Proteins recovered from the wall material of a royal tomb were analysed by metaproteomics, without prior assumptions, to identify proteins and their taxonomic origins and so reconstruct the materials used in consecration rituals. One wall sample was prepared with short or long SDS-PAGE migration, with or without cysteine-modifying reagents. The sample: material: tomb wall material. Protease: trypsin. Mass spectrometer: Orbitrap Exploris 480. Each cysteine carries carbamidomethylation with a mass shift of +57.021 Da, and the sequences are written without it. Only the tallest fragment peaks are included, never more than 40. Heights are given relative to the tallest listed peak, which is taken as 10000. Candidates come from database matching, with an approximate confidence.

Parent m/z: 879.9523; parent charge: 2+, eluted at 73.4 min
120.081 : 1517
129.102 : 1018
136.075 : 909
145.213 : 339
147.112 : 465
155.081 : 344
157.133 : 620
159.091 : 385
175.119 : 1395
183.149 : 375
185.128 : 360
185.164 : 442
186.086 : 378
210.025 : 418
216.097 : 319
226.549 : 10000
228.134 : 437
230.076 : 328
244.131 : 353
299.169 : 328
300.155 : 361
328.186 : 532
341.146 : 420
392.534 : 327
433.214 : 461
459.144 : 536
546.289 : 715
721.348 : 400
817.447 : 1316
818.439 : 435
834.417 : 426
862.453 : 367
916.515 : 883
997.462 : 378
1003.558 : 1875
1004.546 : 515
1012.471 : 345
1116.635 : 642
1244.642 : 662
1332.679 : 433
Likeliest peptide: AINDNDLSVTAVLSGNR [very high]
Elemental formula: C72H123N23O28
Mass error: -0.4 ppm
Share of listed intensity explained: 28%
Cleavages seen: 9 of 16
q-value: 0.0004
Order not shown by the fragments: A1-I2, D4-D6, T10-V12, S14-N16
Labelled peaks: 157.13 -> a2, 175.12 -> y1, 185.13 -> b2, 299.17 -> b3, 433.21 -> y4, 459.14 -> int(NDND), 546.29 -> y5, 817.45 -> y8, 916.52 -> y9, 1003.56 -> y10, 1116.64 -> y11